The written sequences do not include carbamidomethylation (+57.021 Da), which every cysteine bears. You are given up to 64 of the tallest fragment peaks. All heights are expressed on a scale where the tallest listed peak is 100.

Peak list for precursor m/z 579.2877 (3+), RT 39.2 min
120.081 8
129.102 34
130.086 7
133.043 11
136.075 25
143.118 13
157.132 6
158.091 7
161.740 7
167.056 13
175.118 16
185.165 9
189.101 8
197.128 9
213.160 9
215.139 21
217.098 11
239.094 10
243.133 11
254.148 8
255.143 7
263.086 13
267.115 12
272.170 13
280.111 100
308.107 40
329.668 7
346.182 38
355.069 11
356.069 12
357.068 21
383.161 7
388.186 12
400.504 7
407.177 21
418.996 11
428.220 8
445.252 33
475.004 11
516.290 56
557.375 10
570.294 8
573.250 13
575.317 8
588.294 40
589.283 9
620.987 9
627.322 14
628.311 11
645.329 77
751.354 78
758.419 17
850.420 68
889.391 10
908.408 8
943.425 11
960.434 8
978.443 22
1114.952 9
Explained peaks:
175.118,y1 +R
346.182,y3 +GN
445.252,y4 +V
516.290,y5 +A
645.329,y6 +E
758.419,y7 +I
243.133,b2 +EL
978.443,b8
158.091,y1-17
428.220,y4-17
627.322,y6-18
628.311,y6-17
388.186,b3-18
889.391,b7-18
960.434,b8-18
215.139,a2
136.075,imm Y
Best candidate: ELYKDEEAIEAVGNR
Match confidence: near certain, 99%
Modifications: none; Share of listed intensity explained: 35%; Bond coverage: 7 of 14; Precursor neutral mass: 1734.841 Da

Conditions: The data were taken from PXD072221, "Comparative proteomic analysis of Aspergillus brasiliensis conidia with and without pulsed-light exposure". Organism of origin: Aspergillus brasiliensis CBS 101740. Shotgun proteomics compared Aspergillus brasiliensis conidia exposed to a high-fluence pulsed-light treatment (xenon lamp) with untreated conidia, to assess molecular alterations such as oxidative damage. Four biological replicates per condition, label-free. Conditions of this sample: strain: CBS 101740; material: conidia; treatment: pulsed light; dose: 1.24 J/cm2. Proteolysis: trypsin. The instrument in this experiment was Q Exactive HF.